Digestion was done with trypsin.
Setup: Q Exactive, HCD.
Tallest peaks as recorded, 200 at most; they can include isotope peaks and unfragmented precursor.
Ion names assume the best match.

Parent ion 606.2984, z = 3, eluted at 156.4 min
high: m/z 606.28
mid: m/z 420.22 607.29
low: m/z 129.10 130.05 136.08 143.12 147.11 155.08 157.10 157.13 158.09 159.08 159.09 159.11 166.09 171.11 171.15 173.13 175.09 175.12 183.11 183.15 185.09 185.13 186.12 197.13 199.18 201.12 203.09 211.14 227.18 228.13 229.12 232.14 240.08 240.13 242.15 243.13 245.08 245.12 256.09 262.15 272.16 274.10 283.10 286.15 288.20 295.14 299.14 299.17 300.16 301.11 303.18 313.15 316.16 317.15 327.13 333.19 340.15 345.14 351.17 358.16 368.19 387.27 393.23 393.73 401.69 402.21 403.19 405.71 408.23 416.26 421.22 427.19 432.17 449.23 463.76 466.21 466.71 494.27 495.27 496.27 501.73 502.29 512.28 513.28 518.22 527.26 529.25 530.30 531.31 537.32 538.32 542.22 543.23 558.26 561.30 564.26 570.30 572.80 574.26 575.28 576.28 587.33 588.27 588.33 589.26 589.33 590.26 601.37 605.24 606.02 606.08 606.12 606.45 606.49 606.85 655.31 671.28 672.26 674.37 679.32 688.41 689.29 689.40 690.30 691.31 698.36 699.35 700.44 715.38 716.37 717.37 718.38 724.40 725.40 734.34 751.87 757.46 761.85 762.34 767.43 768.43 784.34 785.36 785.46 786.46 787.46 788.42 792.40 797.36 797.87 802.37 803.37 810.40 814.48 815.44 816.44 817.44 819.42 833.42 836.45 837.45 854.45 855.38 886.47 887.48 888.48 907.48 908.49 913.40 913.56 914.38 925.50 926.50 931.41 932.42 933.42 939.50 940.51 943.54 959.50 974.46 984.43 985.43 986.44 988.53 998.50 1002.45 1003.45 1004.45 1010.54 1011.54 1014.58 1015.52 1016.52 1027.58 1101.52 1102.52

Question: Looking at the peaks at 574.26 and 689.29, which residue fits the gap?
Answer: The interval measures 115.03 and matches aspartate (D), residue mass 115.03.

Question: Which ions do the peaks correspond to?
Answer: y1+ +R (175.12), y2+ +Q (303.18), y3+ +I (416.26), y4+ +N (530.30), y5+ +G (587.33), y6+ +Q[Deamidated] (716.37), y7+ +V (815.44), y7++ (408.23), y8+ +A (886.47), y9+ +E (1015.52), b5+ (574.26), b6+ +D (689.29), b7+ +L (802.37), b8+ +E (931.41), b9+ +A (1002.45), b10+ +V (1101.52), y1-NH3+ (158.09), y2-NH3+ (286.15), y4-NH3+ (513.28), y5-NH3+ (570.30), y6-NH3+ (699.35), b6-H2O+ (671.28), b6-NH3+ (672.26), b8-H2O+ (913.40), b8-NH3+ (914.38), b9-H2O+ (984.43), b9-NH3+ (985.43), a9+ (974.46), int AV-CO (143.12), int PS-CO (157.10), int AV (171.11), int PS (185.09), int DL-CO (201.12), int NI (228.13), int DL (229.12), int IQ (242.15), int LE (243.13), int EAV (300.16), int Q[Deamidated]GN (301.11), int DLE-H2O (340.15), int DLE (358.16), int PSQN (427.19), int PSQND (542.22), y4+ isotope (531.31), y5+ isotope (588.33), y5+ 2nd isotope (589.33), b6+ isotope (690.30), b6+ 2nd isotope (691.31), y6+ isotope (717.37), y6+ 2nd isotope (718.38), b7+ isotope (803.37), y7+ isotope (816.44), y7+ 2nd isotope (817.44), y8+ isotope (887.48), y8+ 2nd isotope (888.48), b8+ isotope (932.42), b8+ 2nd isotope (933.42), b9-NH3+ isotope (986.44), b9+ isotope (1003.45), b9+ 2nd isotope (1004.45), y9+ isotope (1016.52), b10+ isotope (1102.52)

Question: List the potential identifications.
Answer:
1. FPSQNDLEAVQ[Deamidated]GNIQR (confidence 98%)

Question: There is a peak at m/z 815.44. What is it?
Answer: The signal at m/z 815.44 corresponds to y7+, namely the last 7 residues (VQGNIQR), charge 1+.